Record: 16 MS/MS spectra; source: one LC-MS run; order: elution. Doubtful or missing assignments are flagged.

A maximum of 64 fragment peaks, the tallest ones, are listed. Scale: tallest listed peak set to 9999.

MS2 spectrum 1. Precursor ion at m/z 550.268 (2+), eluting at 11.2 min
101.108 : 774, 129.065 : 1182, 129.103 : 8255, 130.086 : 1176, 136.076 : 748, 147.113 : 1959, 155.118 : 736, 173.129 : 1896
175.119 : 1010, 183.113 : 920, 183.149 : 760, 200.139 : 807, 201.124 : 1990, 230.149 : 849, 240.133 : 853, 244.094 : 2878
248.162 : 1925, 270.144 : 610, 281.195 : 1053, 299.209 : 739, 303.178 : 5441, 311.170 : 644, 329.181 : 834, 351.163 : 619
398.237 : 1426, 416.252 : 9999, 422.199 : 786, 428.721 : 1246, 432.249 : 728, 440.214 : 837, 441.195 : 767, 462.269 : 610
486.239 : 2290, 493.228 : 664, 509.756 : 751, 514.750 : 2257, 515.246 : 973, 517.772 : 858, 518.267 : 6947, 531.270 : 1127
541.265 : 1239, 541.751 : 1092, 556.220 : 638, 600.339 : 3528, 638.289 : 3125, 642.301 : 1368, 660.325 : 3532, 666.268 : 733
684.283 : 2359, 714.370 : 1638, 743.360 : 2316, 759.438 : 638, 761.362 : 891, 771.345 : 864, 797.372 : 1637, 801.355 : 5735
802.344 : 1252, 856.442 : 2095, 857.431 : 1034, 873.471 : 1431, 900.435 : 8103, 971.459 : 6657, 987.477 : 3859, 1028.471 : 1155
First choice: AGDIT[-18.0106]EDPATK (strong, 85%)
Elemental formula: C46H74N12O19; Calculated monoisotopic mass: 1098.5193 Da; Bonds covered: 9 of 10; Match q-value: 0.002
Ion assignments:
147.113	y1
248.162	y2
416.252	y4
531.270	y5
660.325	y6
743.360	y7
856.442	y8
428.721	y8(2+)
971.459	y9
486.239	y9(2+)
1028.471	y10
514.750	y10(2+)
129.065	b2
244.094	b3
440.214	b5
684.283	b7
129.103	y1-H2O
130.086	y1-NH3
230.149	y2-H2O
398.237	y4-H2O
642.301	y6-H2O
422.199	b5-H2O
666.268	b7-H2O
541.265	precursor-H2O(2+)
541.751	precursor-NH3(2+)
270.144	int. PAT
101.108	imm(K)

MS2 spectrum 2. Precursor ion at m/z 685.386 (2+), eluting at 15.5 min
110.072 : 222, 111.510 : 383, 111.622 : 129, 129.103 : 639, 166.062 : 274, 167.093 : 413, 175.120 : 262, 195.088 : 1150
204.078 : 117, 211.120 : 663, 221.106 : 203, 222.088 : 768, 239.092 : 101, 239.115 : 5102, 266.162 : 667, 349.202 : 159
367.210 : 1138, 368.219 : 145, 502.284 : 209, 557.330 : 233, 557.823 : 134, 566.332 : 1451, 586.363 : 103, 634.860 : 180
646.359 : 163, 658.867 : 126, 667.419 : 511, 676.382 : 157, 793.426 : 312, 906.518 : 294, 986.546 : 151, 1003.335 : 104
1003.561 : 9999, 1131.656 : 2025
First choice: THKPLFQE[+14.0157]TVR (strong, 85%)
Elemental formula: C62H100N18O17; Calculated monoisotopic mass: 1368.7514 Da; Bonds covered: 6 of 10; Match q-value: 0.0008
Ion assignments:
175.120	y1
646.359	y5
793.426	y6
1003.561	y8
502.284	y8(2+)
1131.656	y9
566.332	y9(2+)
634.860	y10(2+)
239.115	b2
367.210	b3
557.330	y9-H2O(2+)
557.823	y9-NH3(2+)
221.106	b2-H2O
349.202	b3-H2O
211.120	a2
676.382	precursor-H2O(2+)
266.162	int. HK
110.072	imm(H)

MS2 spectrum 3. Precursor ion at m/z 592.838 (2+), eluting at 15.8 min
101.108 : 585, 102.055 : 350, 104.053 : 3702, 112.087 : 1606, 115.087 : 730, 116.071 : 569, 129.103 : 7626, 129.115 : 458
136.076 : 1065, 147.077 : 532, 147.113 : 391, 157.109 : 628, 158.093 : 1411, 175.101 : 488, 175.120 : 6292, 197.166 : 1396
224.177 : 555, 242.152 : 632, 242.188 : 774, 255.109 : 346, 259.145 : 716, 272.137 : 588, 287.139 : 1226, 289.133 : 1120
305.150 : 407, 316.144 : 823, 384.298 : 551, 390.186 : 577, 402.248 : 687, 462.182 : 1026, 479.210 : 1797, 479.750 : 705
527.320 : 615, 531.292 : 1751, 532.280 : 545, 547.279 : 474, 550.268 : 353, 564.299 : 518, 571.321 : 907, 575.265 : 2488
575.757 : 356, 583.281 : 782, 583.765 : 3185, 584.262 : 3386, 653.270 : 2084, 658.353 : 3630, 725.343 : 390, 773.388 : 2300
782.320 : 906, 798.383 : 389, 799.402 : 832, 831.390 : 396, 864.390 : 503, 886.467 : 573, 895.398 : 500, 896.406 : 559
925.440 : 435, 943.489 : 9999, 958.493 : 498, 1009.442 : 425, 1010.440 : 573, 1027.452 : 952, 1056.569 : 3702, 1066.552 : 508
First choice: KIGLDSPEAVR (very strong, 99%)
Elemental formula: C51H89N15O17; Calculated monoisotopic mass: 1183.6561 Da; Bonds covered: 7 of 10; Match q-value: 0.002
Ion assignments:
175.120	y1
571.321	y5
658.353	y6
773.388	y7
886.467	y8
943.489	y9
1056.569	y10
242.188	b2
527.320	b5
157.109	y1-H2O
158.093	y1-NH3
224.177	b2-H2O
101.108	a1
102.055	imm(E)
112.087	imm(R-NH3)
129.115	imm(R)

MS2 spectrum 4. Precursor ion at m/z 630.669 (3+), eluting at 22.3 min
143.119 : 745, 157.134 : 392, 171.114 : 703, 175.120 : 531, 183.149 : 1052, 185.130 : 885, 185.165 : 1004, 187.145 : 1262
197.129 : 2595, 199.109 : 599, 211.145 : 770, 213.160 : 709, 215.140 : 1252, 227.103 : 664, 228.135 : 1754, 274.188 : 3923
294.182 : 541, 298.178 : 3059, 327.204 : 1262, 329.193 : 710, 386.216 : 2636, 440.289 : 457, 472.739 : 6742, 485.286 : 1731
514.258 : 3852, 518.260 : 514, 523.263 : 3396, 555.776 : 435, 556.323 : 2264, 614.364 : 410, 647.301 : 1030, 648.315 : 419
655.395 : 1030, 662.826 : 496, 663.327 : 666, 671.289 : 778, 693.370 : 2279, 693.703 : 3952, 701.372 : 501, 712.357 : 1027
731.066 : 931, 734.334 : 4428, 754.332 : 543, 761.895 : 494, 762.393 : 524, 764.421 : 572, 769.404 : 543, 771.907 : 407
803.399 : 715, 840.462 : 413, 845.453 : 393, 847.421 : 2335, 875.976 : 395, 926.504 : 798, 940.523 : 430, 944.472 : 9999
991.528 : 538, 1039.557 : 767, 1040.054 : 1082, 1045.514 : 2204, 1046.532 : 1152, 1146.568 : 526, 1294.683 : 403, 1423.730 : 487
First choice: IAVGM[+15.9949]GADVTIIDKNAER with an M+1 precursor (weak, 45%)
Ion assignments:
175.120	y1
845.453	y7
701.372	y13(2+)
803.399	y15(2+)
185.130	b2
940.523	y8-H2O
157.134	a2

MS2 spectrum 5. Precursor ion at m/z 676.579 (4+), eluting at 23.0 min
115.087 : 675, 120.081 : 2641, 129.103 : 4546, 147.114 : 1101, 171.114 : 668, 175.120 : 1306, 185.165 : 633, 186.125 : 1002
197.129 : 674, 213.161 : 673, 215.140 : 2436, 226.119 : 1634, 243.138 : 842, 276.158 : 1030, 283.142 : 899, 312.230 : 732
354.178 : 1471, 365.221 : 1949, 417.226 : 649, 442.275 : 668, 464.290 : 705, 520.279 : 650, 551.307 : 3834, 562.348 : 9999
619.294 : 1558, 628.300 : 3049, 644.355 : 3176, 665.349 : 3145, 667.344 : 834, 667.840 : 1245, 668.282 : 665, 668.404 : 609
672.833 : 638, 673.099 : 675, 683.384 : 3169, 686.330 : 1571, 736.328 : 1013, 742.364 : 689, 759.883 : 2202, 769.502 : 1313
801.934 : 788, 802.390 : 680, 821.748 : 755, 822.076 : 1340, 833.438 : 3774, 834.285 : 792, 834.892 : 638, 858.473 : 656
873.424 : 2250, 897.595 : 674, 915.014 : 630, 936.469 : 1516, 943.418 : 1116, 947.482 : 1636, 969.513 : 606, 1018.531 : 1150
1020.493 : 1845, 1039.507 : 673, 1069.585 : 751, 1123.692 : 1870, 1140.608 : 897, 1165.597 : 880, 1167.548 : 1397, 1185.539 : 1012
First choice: ELAASHPNAFM[+15.9949]PQQFANPANPAAHR (strong, 90%)
Elemental formula: C118H175N37O35S; Calculated monoisotopic mass: 2702.2772 Da; Bonds covered: 9 of 24; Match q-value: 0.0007
Ion assignments:
175.120	y1
551.307	y5
276.158	y5(2+)
665.349	y6
833.438	y8
417.226	y8(2+)
947.482	y9
1018.531	y10
1165.597	y11
759.883	y14(2+)
243.138	b2
1185.539	b11
1039.507	y19-NH3(2+)
802.390	b8-H2O
873.424	b9-H2O
1020.493	b10-H2O
1167.548	b11-H2O
834.892	b15-NH3(2+)
215.140	a2
283.142	int. PNA
354.178	int. PQQ
686.330	int. PQQFAN
120.081	imm(F)

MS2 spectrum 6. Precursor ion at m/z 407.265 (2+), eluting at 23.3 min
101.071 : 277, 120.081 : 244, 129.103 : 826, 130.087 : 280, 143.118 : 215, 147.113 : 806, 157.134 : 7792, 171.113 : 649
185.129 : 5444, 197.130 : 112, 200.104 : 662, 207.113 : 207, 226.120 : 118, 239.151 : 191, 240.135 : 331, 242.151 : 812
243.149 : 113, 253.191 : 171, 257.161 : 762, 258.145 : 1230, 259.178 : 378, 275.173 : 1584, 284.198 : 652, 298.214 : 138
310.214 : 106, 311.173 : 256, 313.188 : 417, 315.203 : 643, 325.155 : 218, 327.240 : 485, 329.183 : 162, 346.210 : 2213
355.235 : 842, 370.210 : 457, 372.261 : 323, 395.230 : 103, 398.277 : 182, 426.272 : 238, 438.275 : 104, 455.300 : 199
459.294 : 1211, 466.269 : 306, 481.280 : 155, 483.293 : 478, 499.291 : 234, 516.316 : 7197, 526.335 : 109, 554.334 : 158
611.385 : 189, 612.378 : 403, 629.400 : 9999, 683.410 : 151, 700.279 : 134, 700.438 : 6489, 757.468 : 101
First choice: LALGLAQK (very strong, 99%)
Elemental formula: C37H68N10O10; Calculated monoisotopic mass: 812.5120 Da; Bonds covered: 7 of 7; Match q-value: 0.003
Ion assignments:
147.113	y1
275.173	y2
346.210	y3
459.294	y4
516.316	y5
629.400	y6
315.203	y6(2+)
700.438	y7
185.129	b2
298.214	b3
355.235	b4
129.103	y1-H2O
130.087	y1-NH3
257.161	y2-H2O
258.145	y2-NH3
329.183	y3-NH3
499.291	y5-NH3
612.378	y6-NH3
683.410	y7-NH3
157.134	a2
327.240	a4
143.118	int. LG-CO
171.113	int. LG
200.104	int. AQ
242.151	int. ALG
284.198	int. LGL
313.188	int. LAQ
370.210	int. GLAQ
101.071	imm(Q)

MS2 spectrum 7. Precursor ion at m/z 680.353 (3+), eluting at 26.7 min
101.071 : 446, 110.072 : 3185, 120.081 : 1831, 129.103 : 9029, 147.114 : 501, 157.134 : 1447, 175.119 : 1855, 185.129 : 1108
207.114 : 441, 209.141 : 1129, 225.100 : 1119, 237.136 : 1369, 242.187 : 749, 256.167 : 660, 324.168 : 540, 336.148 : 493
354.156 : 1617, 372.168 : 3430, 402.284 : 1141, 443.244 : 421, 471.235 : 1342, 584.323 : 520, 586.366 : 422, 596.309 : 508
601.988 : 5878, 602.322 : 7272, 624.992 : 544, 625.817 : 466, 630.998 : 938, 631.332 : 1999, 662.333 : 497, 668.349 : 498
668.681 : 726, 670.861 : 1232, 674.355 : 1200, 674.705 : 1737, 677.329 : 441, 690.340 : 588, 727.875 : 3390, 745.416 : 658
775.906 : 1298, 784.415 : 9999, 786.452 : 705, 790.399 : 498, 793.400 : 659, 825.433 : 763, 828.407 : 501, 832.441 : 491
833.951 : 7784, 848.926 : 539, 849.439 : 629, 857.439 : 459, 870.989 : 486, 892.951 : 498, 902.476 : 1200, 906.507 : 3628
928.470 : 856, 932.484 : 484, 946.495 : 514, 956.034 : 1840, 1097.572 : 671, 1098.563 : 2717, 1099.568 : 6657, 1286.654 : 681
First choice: FSHVINMNQFFRDKVR with an M+1 precursor (strong, 90%)
Elemental formula: C92H140N28O23S; Calculated monoisotopic mass: 2037.0367 Da; Bonds covered: 7 of 15; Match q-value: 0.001
Ion assignments:
175.119	y1
402.284	y3
727.875	y11(2+)
784.415	y12(2+)
833.951	y13(2+)
902.476	y14(2+)
601.988	y14(3+)
630.998	y15(3+)
372.168	b3
471.235	b4
584.323	b5
932.484	b15(2+)
662.333	y10-NH3(2+)
775.906	y12-NH3(2+)
825.433	y13-NH3(2+)
354.156	b3-H2O
207.114	a2
443.244	a4
674.355	precursor-NH3(3+)
209.141	int. HV-CO
225.100	int. SH
237.136	int. HV
324.168	int. SHV
101.071	imm(Q)
110.072	imm(H)
120.081	imm(F)
602.322	y14(3+) isotope
631.332	y15(3+) isotope

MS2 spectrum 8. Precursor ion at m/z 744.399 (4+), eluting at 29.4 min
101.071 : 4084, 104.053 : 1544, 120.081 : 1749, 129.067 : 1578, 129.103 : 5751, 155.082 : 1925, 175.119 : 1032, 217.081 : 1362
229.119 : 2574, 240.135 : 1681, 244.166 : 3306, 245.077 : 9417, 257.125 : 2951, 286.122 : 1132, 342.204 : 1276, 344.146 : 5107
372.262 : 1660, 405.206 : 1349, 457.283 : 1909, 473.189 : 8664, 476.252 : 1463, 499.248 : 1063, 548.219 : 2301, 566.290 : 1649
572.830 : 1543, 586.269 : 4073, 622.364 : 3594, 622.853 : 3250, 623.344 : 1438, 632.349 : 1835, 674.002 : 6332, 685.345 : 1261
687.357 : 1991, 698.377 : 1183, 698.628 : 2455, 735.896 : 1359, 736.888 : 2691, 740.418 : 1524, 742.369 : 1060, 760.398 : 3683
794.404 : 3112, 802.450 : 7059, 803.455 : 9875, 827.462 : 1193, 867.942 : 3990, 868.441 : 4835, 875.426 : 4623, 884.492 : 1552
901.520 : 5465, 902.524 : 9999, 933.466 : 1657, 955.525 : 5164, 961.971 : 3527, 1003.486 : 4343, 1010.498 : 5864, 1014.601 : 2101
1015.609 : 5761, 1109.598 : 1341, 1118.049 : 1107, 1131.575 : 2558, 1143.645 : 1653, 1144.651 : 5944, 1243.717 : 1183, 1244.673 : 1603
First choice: GAQIEKISGAPGMFDVQIKQN[+0.9840]GNLATER with an M+1 precursor (strong, 90%)
Elemental formula: C127H209N37O43S; Calculated monoisotopic mass: 2972.5026 Da; Bonds covered: 15 of 27
Ion assignments:
175.119	y1
405.206	y3
476.252	y4
760.398	y7
875.426	y8
1003.486	y9
1131.575	y10
566.290	y10(2+)
1244.673	y11
129.067	b2
257.125	b3
499.248	b5
827.462	b8
884.492	b9
955.525	b10
1109.598	b12
685.345	b14-H2O(2+)
101.071	a2
286.122	int. PGM
548.219	int. PGMFD
104.053	imm(M)
120.081	imm(F)

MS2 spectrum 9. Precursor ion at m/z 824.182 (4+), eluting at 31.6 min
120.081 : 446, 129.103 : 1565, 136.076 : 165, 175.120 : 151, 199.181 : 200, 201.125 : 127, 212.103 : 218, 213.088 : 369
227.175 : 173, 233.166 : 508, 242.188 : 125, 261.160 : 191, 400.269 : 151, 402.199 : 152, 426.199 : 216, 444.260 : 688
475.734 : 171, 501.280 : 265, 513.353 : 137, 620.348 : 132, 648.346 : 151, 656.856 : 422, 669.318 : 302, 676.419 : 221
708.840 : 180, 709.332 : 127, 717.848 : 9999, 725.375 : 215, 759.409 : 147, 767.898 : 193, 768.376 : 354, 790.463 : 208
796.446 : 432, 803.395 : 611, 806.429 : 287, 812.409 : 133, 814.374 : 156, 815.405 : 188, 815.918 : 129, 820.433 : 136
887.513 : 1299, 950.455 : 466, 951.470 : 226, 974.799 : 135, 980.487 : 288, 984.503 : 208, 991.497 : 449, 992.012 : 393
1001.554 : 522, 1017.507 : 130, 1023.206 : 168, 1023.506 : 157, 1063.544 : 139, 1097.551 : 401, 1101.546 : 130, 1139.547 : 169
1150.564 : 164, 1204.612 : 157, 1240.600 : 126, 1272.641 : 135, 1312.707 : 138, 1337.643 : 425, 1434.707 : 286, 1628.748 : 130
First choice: VLKPLD[+14.0157]TFEQYKGMTTDPDVNPNYIRPK (very weak, 15%) / VLKPLDTFE[+14.0157]QYKGMTTDPDVNPNYIRPK (very weak, 5%) / VLKPLDTFEQYKGMTTD[+14.0157]PDVNPNYIRPK (very weak, 5%)
Localization is not certain.
Ion assignments for the leading candidate:
400.269	y3
513.353	y4
676.419	y5
790.463	y6
887.513	y7
444.260	y7(2+)
1001.554	y8
501.280	y8(2+)
1312.707	y11
656.856	y11(2+)
815.405	y14(2+)
991.497	b17(2+)
1097.551	b19(2+)
1017.507	b26(3+)
129.103	y1-H2O
648.346	y11-NH3(2+)
426.199	int. PDVN
120.081	imm(F)
136.076	imm(Y)

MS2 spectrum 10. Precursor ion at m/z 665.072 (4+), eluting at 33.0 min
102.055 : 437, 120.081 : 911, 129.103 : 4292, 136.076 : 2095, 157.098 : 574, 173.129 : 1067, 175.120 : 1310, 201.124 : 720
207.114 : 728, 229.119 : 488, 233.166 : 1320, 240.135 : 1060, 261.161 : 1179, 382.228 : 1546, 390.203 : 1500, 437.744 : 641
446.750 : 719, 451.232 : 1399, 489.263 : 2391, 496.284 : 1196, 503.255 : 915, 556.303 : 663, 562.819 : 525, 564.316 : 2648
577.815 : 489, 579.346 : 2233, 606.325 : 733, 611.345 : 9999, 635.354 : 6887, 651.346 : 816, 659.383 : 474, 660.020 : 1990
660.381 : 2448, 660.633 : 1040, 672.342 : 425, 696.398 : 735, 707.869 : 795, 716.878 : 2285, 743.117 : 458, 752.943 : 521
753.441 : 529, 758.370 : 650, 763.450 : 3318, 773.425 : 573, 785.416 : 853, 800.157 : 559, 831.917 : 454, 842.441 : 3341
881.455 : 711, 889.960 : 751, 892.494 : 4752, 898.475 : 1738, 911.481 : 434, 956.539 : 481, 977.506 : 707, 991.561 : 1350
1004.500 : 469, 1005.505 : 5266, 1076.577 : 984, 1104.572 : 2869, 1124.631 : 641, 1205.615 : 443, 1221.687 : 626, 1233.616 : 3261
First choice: unidentified

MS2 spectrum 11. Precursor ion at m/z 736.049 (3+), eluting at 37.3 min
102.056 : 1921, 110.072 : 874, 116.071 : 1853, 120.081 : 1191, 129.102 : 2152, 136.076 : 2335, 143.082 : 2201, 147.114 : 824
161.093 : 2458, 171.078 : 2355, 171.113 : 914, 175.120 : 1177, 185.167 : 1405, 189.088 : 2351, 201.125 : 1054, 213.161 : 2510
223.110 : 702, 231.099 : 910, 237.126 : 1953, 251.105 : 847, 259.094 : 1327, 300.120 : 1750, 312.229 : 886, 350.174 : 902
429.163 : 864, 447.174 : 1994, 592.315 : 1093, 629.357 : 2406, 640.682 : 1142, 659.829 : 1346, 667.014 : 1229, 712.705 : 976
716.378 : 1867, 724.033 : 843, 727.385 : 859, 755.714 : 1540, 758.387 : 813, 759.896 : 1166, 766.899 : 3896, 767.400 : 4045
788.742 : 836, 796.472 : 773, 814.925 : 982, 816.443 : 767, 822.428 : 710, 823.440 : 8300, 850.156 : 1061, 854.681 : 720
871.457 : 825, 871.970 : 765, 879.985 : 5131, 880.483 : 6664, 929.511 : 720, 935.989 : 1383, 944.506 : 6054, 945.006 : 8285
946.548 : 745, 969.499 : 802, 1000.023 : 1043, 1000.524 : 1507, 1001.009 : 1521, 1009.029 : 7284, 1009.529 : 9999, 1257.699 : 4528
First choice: STEEILTLYREFYRQEK with an M+1 precursor (very strong, 99%)
Elemental formula: C99H153N25O32; Calculated monoisotopic mass: 2204.1113 Da; Bonds covered: 8 of 16; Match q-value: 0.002
Ion assignments:
147.114	y1
659.829	y9(2+)
716.378	y10(2+)
766.899	y11(2+)
823.440	y12(2+)
879.985	y13(2+)
944.506	y14(2+)
1009.029	y15(2+)
189.088	b2
447.174	b4
129.102	y1-H2O
758.387	y11-NH3(2+)
814.925	y12-NH3(2+)
935.989	y14-NH3(2+)
1000.023	y15-H2O(2+)
171.078	b2-H2O
300.120	b3-H2O
429.163	b4-H2O
161.093	a2
231.099	int. TE
259.094	int. EE
102.056	imm(E)
120.081	imm(F)
136.076	imm(Y)
767.400	y11(2+) isotope
880.483	y13(2+) isotope
945.006	y14(2+) isotope
1000.524	y15-H2O(2+) isotope
1009.529	y15(2+) isotope

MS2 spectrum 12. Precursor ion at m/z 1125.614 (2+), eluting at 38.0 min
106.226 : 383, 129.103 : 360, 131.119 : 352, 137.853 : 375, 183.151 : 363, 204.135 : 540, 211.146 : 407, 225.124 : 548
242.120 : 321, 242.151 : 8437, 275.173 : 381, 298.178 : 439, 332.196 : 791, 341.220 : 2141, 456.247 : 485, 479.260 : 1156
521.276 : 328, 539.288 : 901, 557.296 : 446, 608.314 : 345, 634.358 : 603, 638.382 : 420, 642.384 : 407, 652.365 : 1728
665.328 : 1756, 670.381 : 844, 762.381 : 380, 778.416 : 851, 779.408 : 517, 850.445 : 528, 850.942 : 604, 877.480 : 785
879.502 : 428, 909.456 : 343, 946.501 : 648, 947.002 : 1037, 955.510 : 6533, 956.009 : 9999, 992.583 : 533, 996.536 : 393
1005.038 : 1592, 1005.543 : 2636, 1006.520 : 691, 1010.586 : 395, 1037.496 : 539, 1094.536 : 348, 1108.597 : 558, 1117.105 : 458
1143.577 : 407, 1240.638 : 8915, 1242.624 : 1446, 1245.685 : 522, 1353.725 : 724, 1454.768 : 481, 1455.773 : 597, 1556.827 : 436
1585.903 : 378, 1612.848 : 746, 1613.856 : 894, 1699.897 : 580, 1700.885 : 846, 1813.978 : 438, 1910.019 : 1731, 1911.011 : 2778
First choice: IQVPLSGTTIPHEVIGEFGAGK (very strong, 99%)
Elemental formula: C102H164N26O31; Calculated monoisotopic mass: 2249.2056 Da; Bonds covered: 17 of 21; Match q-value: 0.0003
Ion assignments:
204.135	y2
275.173	y3
332.196	y4
479.260	y5
608.314	y6
665.328	y7
778.416	y8
877.480	y9
1006.520	y10
1143.577	y11
1240.638	y12
1353.725	y13
1454.768	y14
1612.848	y16
1699.897	y17
850.445	y17(2+)
1910.019	y19
955.510	y19(2+)
1005.038	y20(2+)
242.151	b2
341.220	b3
638.382	b6
1010.586	b10
1585.903	b15
129.103	y1-H2O
946.501	y19-H2O(2+)
947.002	y19-NH3(2+)
996.536	y20-NH3(2+)
225.124	b2-NH3
879.502	b9-H2O
992.583	b10-H2O
1455.773	b14-NH3
1117.105	precursor-NH3(2+)
183.151	int. PL-CO
211.146	int. PL
298.178	int. PLS
456.247	int. PLSGT
557.296	int. PLSGTT
850.942	y17(2+) isotope
956.009	y19(2+) isotope
1005.543	y20(2+) isotope
1613.856	y16 isotope
1911.011	y19 isotope

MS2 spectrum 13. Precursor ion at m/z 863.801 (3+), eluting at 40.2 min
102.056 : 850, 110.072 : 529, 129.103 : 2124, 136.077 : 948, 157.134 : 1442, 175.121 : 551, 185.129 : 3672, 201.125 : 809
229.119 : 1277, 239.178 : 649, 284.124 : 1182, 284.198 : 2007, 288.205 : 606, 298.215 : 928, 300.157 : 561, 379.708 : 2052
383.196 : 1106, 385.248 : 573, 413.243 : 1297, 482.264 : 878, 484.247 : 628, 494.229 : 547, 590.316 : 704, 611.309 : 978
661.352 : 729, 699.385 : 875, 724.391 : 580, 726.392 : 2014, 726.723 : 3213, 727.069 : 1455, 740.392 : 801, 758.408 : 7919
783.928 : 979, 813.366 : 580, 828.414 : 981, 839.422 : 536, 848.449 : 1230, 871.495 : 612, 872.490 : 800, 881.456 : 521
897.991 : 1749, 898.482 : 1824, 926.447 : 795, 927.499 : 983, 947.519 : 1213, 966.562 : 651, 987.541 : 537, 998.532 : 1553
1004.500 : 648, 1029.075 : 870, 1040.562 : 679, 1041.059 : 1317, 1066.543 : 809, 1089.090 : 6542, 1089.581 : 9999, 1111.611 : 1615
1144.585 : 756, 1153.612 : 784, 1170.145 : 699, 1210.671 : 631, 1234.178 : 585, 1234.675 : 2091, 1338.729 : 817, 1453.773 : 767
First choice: LAVEPGEVVEIDQVLAVEKD[-18.0106]GELR (weak, 50%) / LAVEPGEVVEIDQVLAVEKDGE[-18.0106]LR (very weak, 35%)
Localization is not certain.
Ion assignments for the leading candidate:
175.121	y1
288.205	y2
699.385	y6
828.414	y7
927.499	y8
998.532	y9
1111.611	y10
1210.671	y11
1338.729	y12
1453.773	y13
783.928	y14(2+)
848.449	y15(2+)
897.991	y16(2+)
947.519	y17(2+)
1040.562	y19(2+)
1089.090	y20(2+)
1153.612	y21(2+)
185.129	b2
284.198	b3
413.243	b4
661.352	y12-NH3(2+)
1144.585	y21-H2O(2+)
157.134	a2
385.248	a4
284.124	int. EPG
300.157	int. AVE
383.196	int. VEPG
482.264	int. PGEVV
611.309	int. PGEVVE
102.056	imm(E)
1041.059	y19(2+) isotope

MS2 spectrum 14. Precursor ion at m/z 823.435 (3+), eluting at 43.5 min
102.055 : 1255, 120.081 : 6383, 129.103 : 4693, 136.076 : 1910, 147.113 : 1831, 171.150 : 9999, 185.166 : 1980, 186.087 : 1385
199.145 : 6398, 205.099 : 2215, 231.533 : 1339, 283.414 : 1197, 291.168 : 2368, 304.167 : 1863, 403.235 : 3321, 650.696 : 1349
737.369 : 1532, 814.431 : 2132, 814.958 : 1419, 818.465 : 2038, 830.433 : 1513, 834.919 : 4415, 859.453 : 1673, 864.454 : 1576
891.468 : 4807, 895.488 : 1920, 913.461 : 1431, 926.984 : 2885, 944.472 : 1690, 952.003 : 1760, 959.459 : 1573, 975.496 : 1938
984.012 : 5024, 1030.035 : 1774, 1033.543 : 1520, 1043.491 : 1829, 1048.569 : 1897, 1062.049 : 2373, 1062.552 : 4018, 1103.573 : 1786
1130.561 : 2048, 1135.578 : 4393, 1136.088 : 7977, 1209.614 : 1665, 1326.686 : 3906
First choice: not identified

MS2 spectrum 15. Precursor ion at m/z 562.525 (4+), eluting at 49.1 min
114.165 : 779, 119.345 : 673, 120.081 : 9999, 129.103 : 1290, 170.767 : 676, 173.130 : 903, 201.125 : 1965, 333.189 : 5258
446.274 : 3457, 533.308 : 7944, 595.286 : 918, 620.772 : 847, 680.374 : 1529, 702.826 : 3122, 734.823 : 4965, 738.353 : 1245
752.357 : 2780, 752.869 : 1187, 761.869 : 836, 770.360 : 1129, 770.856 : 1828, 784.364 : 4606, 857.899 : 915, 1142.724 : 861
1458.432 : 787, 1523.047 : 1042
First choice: DIDKPFLM[+15.9949]PIEDVFSITGR and a calcium ion in place of two protons (+37.947 Da), position not fixed by the fragments (very weak, 35%)
Ion assignments:
333.189	y3
446.274	y4
533.308	y5
680.374	y6
734.823	b12(2+)
784.364	b13(2+)
857.899	b14(2+)
173.130	int. SI-CO
201.125	int. SI
120.081	imm(F)

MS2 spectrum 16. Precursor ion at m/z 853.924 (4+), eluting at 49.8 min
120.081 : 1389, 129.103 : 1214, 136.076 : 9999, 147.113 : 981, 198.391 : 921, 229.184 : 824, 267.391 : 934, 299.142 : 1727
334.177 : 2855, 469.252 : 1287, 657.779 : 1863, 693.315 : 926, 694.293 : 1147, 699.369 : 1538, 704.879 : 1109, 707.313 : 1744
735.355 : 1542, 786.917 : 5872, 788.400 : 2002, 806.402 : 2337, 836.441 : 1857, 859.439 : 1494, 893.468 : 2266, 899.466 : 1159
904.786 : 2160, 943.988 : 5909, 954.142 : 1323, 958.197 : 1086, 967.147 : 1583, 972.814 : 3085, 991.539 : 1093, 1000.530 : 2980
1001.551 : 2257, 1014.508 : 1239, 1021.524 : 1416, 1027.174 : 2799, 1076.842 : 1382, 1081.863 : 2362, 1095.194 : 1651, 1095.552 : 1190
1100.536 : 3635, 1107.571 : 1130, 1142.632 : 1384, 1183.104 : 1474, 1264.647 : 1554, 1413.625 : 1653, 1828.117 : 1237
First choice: IGYYGFGQYENVITNVMLERLAASNGPTQGK + a sodium ion in place of a proton (+21.982 Da) (site open) (weak, 40%)
Ion assignments:
147.113	y1
788.400	y8
859.439	y9
786.917	y15(2+)
836.441	y16(2+)
893.468	y17(2+)
943.988	y18(2+)
1000.530	y19(2+)
904.786	y25(3+)
972.814	y27(3+)
1027.174	y28(3+)
1100.536	y30(3+)
334.177	b3
1413.625	b12
129.103	y1-H2O
991.539	y19-H2O(2+)
120.081	imm(F)
136.076	imm(Y)

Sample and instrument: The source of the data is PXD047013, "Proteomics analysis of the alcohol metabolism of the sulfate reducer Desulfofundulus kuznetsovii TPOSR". The sample was obtained from Desulfofundulus sp. TPOSR. Sample details: strain: TPOSR (DSM 110707); genome: GCF_011393055.1; material: cells; treatment: lactate (20 mM) as electron donor; time: mid-exponential phase. The proteins had been digested by trypsin. Acquisition: HCD on Orbitrap Exploris 480.